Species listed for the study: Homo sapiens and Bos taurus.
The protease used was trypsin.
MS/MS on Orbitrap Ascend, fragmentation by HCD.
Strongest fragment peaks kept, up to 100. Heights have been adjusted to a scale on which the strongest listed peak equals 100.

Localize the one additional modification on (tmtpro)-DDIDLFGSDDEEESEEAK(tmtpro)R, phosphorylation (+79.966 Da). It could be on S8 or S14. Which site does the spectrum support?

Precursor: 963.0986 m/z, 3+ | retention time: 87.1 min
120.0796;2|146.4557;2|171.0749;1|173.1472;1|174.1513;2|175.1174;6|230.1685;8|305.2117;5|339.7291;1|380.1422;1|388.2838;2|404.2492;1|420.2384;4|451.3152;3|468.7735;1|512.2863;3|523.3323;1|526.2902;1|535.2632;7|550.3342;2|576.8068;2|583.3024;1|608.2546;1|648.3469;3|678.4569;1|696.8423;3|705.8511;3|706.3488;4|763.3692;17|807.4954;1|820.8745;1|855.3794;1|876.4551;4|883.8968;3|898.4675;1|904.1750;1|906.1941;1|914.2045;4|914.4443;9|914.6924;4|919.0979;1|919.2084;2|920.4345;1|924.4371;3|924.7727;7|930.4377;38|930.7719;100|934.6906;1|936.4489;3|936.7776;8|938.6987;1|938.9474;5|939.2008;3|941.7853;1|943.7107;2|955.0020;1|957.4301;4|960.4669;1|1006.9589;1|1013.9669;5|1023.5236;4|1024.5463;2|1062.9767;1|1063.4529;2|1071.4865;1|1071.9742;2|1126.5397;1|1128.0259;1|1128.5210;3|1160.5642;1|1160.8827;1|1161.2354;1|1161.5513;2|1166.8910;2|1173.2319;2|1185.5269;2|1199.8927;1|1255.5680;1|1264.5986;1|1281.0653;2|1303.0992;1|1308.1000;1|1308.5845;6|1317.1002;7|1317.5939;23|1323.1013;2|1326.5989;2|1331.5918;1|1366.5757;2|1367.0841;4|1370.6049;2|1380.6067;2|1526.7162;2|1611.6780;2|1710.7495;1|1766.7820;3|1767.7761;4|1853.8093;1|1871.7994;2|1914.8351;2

Site: S8. Peptide: (tmtpro)-DDIDLFGS(ph)DDEEESEEAK(tmtpro)R. y6 2+ at 512.2863, y7 2+ at 576.8068 and y9 2+ at 705.8511: consistent with S8, not with S14.

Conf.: 0.98
Explained peaks:
| m/z | ion |
|---|---|
| 120.08 | imm. F |
| 175.12 | y1 |
| 305.21 | intact tag |
| 339.73 | y3 2+ |
| 404.25 | y4 2+ |
| 420.24 | b1 |
| 468.77 | y5 2+ |
| 512.29 | y6 2+ |
| 535.26 | b2 |
| 576.81 | y7 2+ |
| 648.35 | b3 |
| 678.46 | y3 |
| 696.84 | y9-H2O 2+ |
| 705.85 | y9 2+ |
| 706.35 | y9 2+ M+1 |
| 763.37 | b4 |
| 807.50 | y4 |
| 820.87 | y11 2+ |
| 855.38 | y12-H3PO4 2+ |
| 876.46 | b5 |
| 883.90 | y13-H3PO4 2+ |
| 930.44 | parent-H3PO4 3+ |
| 930.77 | parent-H3PO4 3+ M+1 |
| 957.43 | parent-NH3 3+ |
| 1013.97 | y15-H3PO4 2+ |
| 1023.52 | b6 |
| 1071.49 | y16-H3PO4 2+ |
| 1128.03 | y17-H3PO4 2+ |
| 1128.52 | y17-H3PO4 2+ M+1 |
| 1185.53 | y18-H3PO4 2+ |
| 1264.60 | b9-H3PO4 |
| 1308.10 | b18-H3PO4 2+ |
| 1766.78 | y13-H3PO4 |
| 1767.78 | y13-H3PO4 M+1 |